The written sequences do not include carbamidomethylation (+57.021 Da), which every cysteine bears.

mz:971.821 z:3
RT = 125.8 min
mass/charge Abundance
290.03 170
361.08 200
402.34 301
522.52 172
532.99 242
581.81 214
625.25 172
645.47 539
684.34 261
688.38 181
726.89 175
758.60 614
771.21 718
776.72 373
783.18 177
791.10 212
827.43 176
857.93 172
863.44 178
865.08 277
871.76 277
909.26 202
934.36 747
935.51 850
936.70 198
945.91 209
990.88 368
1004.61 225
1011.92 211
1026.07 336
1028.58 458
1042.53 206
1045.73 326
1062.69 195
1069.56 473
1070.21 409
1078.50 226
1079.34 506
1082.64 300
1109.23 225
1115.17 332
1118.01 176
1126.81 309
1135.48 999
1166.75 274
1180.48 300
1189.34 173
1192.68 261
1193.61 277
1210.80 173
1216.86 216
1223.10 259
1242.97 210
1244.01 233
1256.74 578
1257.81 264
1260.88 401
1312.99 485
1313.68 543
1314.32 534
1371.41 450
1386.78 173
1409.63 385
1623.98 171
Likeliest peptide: RYDDLLSAFQAEMLNTSSLLDQLNR, 99%
Mods: none; Calculated mass: 2912.4338 Da; Explained intensity: 36%; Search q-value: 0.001; Precursor neutral mass: 2912.441 Da; Order taken from the database: R1-L6, F9-E12, N15-T16, D21-Q22, L23-R25
Assignments:
ion	m/z
y3	402.34
y5	645.47
y6	758.60
b13^2+	771.21
b6	776.72
b14^2+	827.43
b7	863.44
y7	871.76
y17^2+	990.88
y18^2+	1026.07
y9	1045.73
y19^2+	1069.56
b19^2+	1078.50
b20^2+	1135.48
b21^2+ or b10-NH3	1192.68
b22^2+	1256.74
y11	1260.88
b12	1409.63

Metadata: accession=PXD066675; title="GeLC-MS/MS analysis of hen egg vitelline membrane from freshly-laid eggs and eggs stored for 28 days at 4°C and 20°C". Derived from Gallus gallus. Sample conditions: strain: Lohmann Tradition laying hens; material: egg vitelline membrane; time: 28 days storage; treatment: storage at 4 °C. Enzyme used for proteolysis: trypsin. Analysis was carried out on LTQ Orbitrap Velos. Fragment m/z values are accurate only to about 0.5.